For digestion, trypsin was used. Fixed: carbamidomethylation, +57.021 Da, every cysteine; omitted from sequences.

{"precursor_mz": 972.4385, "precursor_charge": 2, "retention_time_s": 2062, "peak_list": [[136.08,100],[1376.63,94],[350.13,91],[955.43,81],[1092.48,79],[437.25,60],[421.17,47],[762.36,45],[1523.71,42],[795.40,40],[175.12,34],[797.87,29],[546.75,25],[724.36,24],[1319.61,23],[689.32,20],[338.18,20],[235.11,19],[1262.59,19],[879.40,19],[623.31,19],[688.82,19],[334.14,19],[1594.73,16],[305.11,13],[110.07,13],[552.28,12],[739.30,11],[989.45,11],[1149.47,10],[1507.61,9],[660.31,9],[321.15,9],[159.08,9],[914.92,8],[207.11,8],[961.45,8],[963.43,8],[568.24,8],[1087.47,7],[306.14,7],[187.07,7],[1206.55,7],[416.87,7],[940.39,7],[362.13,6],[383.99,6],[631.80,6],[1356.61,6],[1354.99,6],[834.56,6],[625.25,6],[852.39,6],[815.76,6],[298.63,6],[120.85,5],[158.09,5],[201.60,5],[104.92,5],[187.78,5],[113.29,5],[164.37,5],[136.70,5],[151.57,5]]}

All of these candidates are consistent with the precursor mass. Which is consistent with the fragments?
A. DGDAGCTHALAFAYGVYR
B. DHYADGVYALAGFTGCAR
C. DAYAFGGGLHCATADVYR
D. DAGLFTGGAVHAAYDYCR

Choose C, DAYAFGGGLHCATADVYR. Matching b and y ions: 5 for A, 2 for B, 32 for C and 4 for D.

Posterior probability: 99%
Peaks accounted for: 136.08 [Y immonium], 1376.63 [y13], 350.13 [b3], 955.43 [y8], 1092.48 [y9], 437.25 [y3], 421.17 [b4], 762.36 [y14^2], 1523.71 [y14], 795.40 [y7], 175.12 [y1], 797.87 [y15^2], 546.75 [y9^2], 724.36 [y6], 1319.61 [y12], 689.32 [y13^2+i], 338.18 [y2], 235.11 [int(AY)], 1262.59 [y11], 879.40 [y16^2], 623.31 [y5], 688.82 [y13^2], 1594.73 [y15], 110.07 [H immonium], 552.28 [y4], 739.30 [b8], 989.45 [b10], 1149.47 [b11], 1507.61 [b15], 660.31 [y12^2], 321.15 [y2-NH3], 159.08 [a2], 914.92 [y17^2], 207.11 [int(AY-CO)], 961.45 [a10], 963.43 [p-H2O^2], 568.24 [b5], 306.14 [int(AYA)], 187.07 [b2], 631.80 [y11^2], 625.25 [b6], 852.39 [b9], 158.09 [y1-NH3]